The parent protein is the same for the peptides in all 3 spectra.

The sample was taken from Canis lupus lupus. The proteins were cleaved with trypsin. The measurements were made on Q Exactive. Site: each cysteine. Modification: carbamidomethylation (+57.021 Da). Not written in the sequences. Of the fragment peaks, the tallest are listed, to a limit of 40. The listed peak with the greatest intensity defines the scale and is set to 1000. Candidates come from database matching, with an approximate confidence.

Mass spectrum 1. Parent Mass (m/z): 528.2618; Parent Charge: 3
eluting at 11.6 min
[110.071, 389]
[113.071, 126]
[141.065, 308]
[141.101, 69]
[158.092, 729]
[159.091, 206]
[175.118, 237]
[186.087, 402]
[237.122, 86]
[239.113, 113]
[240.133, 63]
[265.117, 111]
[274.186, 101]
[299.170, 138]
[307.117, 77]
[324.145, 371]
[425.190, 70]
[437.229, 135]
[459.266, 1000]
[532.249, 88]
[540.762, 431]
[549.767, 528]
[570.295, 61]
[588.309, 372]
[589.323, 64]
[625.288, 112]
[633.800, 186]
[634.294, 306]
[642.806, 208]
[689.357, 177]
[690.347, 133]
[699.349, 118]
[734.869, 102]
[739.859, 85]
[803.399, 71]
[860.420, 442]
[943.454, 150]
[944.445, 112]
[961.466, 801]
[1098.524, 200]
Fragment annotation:
- 175.118: y1
- 274.186: y2
- 459.266: y4
- 588.309: y5
- 689.357: y6
- 803.399: y7
- 860.420: y8
- 961.466: y9
- 1098.524: y10
- 549.767: y10++
- 642.806: y11++
- 699.349: y12++
- 734.869: y13++
- 186.087: b2
- 299.170: b3
- 570.295: y5-H2O
- 943.454: y9-H2O
- 944.445: y9-NH3
- 540.762: y10-H2O++
- 633.800: y11-H2O++
- 634.294: y11-NH3++
- 690.347: y12-H2O++
- 158.092: a2
- 239.113: internal HT
- 324.145: internal WH
- 425.190: internal WHT
- 437.229: internal LWH
- 110.071: imm(H)
- 159.091: imm(W)
Candidate sequences:
  NALWHTGNTEGQVR - confident

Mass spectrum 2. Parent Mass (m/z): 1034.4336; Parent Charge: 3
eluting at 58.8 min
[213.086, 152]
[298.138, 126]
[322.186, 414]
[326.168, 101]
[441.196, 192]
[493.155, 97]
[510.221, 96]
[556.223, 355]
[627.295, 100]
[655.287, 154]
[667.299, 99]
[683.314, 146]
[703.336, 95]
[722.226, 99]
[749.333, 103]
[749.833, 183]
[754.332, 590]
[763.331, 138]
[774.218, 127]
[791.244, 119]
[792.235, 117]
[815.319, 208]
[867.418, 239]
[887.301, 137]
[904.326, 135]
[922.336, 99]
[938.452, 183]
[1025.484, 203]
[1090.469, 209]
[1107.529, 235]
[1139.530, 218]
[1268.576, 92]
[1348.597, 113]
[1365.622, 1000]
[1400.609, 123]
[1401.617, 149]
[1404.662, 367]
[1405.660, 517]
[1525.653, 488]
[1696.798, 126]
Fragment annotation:
- 322.186: y2
- 667.299: y5
- 754.332: y6
- 867.418: y7
- 938.452: y8
- 1025.484: y9
- 1139.530: y10
- 1268.576: y11
- 1365.622: y12
- 683.314: y12++
- 1525.653: y13
- 763.331: y13++
- 1090.469: y19++
- 493.155: b4
- 722.226: b6
- 922.336: b8
- 1348.597: y12-NH3
- 791.244: b7-H2O
- 792.235: b7-NH3
- 904.326: b8-H2O
- 213.086: internal PD
- 326.168: internal IPD
- 441.196: internal PDID
- 556.223: internal PDIDD
- 655.287: internal PDIDDV
Candidate sequences:
  DDFDNDSIPDIDDVCPENSAISETDFR - confident

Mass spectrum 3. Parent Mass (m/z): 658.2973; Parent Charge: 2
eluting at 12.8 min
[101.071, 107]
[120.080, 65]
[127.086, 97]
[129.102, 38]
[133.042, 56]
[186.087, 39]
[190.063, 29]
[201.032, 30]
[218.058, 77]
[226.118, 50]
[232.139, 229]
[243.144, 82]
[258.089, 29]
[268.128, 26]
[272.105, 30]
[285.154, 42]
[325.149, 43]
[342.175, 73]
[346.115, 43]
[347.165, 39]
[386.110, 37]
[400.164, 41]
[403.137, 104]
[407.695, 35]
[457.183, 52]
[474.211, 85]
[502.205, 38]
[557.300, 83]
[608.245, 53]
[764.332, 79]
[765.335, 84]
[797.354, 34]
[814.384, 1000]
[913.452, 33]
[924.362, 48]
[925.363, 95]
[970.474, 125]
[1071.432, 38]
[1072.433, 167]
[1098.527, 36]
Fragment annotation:
- 232.139: y2
- 347.165: y3
- 557.300: y5
- 814.384: y7
- 407.695: y7++
- 913.452: y8
- 970.474: y9
- 1098.527: y10
- 218.058: b2
- 346.115: b3
- 403.137: b4
- 502.205: b5
- 797.354: y7-NH3
- 386.110: b4-NH3
- 190.063: a2
- 474.211: a5
- 186.087: internal QG
- 258.089: internal PC
- 285.154: internal QGV
- 101.071: imm(Q)
- 133.042: imm(C(cam))
Candidate sequences:
  GCQGVPCPIDGR - confident

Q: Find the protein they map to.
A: Thrombospondin-2 (THBS2, A0A8I3NB75).

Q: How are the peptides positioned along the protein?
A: GCQGVPCPIDGR (540-551), DDFDNDSIPDIDDVCPENSAISETDFR (989-1015), NALWHTGNTEGQVR (1135-1148).

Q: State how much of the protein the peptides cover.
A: A total of 53 of 1227 residues (4%).